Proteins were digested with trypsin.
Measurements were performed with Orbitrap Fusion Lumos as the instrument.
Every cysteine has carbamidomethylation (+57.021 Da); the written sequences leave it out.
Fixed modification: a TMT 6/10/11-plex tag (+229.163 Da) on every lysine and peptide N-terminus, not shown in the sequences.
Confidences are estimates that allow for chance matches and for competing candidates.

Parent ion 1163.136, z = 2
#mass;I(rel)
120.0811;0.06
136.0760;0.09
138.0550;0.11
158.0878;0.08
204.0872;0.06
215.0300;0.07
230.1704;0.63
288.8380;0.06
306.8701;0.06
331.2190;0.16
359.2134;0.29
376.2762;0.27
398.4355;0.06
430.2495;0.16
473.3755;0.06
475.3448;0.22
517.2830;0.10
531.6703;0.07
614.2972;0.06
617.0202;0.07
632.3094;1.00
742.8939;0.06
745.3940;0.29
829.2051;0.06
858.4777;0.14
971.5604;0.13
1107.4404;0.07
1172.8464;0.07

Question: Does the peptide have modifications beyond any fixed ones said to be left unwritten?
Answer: No reportable modification.

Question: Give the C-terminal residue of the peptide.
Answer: K = lysine.

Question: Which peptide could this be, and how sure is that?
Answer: EASDIILTDDNFSSIVK
Confidence: 0.99

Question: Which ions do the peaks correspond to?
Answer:
b4	632.3094
tag ion	230.1704
b5	745.3940
b1	359.2134
y1	376.2762
y2	475.3448
a1	331.2190
b2	430.2495
b6	858.4777
b7	971.5604
b3	517.2830
b4-H2O	614.2972
immonium F	120.0811

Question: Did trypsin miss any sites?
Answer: Zero missed sites.

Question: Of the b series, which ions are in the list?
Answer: b1, b2, b3, b4, b5, b6 and b7.

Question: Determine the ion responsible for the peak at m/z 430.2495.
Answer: The ion at m/z 430.2495 is b2, corresponding to the first 2 residues (EA), charge 1+.